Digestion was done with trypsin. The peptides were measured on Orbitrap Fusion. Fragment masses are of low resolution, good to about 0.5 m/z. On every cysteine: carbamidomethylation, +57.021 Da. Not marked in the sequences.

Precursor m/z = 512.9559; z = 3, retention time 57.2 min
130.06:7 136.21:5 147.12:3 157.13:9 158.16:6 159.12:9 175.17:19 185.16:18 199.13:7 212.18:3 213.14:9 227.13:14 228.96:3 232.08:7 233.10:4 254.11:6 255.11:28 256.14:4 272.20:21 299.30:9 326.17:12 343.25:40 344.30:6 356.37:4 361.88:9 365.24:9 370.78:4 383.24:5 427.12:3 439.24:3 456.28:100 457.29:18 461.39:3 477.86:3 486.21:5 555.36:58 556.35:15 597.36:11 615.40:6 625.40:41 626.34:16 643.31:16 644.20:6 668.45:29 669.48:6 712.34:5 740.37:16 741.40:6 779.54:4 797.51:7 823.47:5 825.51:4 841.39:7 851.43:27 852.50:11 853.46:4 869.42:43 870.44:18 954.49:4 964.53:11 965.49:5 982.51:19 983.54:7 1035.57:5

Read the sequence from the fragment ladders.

Precursor m/z 512.9559, charge 3+, neutral mass 1535.846 Da.

y series from the C-terminal end, starting value H2O + H+ (19.018):
y1 175.17: +156.15 = R
y2 272.20: +97.03 = P
y3 343.25: +71.05 = A
y4 456.28: +113.03 = L/I
y5 555.36: +99.08 = V
y6 668.45: +113.09 = L/I
y7 797.51: +129.06 = E
Gap from the last y ion to MH+: 739.34 = an open gap

Start at 1.007 (a proton) and follow the b series from the N-terminus:
b2 227.13: +226.12 = possibly E + P, or L/I + L/I
b3 383.24: +156.11 = R
b5 643.31: +260.07 = possibly E + M, or F + L/I, or L/I + M(+15.99), or P + Y
b6 740.37: +97.06 = P
b7 869.42: +129.05 = E
b8 982.51: +113.09 = L/I

From these steps alone: {226.12}R{260.07}PELVLAPR. Any L could be I.

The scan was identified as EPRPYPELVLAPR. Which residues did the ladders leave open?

226.12: EP, 226.095 by calculation
260.07: PY, 260.116 by calculation
Whole peptide: calculated 1535.846 Da, measured 1535.846.

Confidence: very high
Ion assignments: 136.21 -> imm(Y); 157.13 -> y(1)-H2O; 175.17 -> y(1); 199.13 -> a(2); 227.13 -> b(2); 255.11 -> y(2)-NH3; 272.20 -> y(2); 326.17 -> y(3)-NH3 or y(6)-NH3²⁺; 343.25 -> y(3); 361.88 -> b(6)-H2O²⁺; 365.24 -> b(3)-H2O; 370.78 -> b(6)²⁺; 383.24 -> b(3); 456.28 -> y(4); 457.29 -> y(4) iso1; 555.36 -> y(5); 556.35 -> y(5) iso1; 625.40 -> b(5)-H2O; 643.31 -> b(5); 644.20 -> b(5) iso1; 668.45 -> y(6); 669.48 -> y(6) iso1; 740.37 -> b(6); 741.40 -> b(6) iso1; 797.51 -> y(7); 851.43 -> b(7)-H2O; 852.50 -> b(7)-H2O iso1; 869.42 -> b(7); 870.44 -> b(7) iso1; 964.53 -> b(8)-H2O; 982.51 -> b(8); 983.54 -> b(8) iso1